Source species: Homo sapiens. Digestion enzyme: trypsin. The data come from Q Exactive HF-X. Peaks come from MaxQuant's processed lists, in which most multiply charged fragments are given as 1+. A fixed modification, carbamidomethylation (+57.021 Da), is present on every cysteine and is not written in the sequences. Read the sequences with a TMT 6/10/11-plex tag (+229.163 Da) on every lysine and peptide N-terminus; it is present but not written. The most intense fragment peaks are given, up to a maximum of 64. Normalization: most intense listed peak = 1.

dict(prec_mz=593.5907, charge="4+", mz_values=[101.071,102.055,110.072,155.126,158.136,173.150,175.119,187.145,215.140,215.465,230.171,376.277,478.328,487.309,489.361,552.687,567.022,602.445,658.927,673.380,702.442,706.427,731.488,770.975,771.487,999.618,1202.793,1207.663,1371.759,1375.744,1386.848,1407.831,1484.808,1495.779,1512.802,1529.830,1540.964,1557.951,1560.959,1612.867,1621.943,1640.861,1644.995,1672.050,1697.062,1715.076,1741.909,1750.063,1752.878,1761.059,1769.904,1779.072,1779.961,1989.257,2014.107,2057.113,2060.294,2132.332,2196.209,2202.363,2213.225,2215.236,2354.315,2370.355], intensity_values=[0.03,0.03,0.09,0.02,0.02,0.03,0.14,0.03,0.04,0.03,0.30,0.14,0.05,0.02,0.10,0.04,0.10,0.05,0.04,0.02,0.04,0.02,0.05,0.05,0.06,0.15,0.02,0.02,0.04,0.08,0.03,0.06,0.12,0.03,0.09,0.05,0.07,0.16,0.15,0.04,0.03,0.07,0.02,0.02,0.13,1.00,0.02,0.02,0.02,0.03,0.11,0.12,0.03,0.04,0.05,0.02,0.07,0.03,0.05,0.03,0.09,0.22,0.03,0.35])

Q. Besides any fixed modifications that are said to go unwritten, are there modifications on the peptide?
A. No, there is none to report.

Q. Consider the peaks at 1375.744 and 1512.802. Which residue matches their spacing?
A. The observed gap, 137.058, agrees with the residue mass of histidine (H), 137.059.

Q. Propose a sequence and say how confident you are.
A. REEEMKNHQEILK
Confidence: 0.99
Other candidates: none

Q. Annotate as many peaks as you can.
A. 230.171 tag ion | 376.277 y1 | 1484.808 a8 | 1769.904 b10 | 489.361 y2 | 1512.802 b8 | 110.072 Imm-H | 1375.744 b7 | 1640.861 b9 | 731.488 y4 | 602.445 y3 | 1612.867 a9 | 1495.779 b8-NH3 | 102.055 Imm-E | 101.071 Imm-Q | 1752.878 b10-NH3 | 1741.909 a10

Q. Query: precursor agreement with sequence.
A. The error is +1.6 ppm relative to the theoretical m/z of 593.5897.

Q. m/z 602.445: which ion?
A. m/z 602.445: y3, the last 3 residues (ILK), charge 1+.